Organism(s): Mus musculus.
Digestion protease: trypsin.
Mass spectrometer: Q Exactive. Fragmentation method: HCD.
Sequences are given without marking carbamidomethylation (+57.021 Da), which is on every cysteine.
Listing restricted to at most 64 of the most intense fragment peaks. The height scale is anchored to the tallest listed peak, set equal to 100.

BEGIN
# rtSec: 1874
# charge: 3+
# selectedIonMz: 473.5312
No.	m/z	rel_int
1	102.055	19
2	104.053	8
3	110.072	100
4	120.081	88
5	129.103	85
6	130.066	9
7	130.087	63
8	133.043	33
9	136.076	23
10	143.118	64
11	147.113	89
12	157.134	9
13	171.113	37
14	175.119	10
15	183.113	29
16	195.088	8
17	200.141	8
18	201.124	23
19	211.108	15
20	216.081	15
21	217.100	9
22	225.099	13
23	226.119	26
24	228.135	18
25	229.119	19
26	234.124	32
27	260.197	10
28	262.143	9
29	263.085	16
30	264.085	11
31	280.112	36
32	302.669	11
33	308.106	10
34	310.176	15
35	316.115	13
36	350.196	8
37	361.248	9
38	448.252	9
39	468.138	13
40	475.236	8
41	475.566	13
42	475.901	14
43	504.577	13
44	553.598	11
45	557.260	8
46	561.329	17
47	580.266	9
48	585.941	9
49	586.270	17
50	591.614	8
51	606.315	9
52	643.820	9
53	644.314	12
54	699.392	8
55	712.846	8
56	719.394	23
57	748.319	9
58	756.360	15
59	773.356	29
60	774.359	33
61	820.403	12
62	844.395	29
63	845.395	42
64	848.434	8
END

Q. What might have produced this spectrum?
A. CFCMTDDKVDK
Confidence in the match: secure, 99%
Runners-up: -

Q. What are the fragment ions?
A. y1 147.11 | y2 262.14 | y5²⁺ 302.67 | y7 820.40 | b2 308.11 | b3 468.14 | y1-H2O 129.10 | y1-NH3 130.09 | a1 133.04 | a2 280.11 | immonium M 104.05 | immonium F 120.08

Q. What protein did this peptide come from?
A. Ankyrin-2 (Ank2, Q8C8R3), residues 1313 to 1323.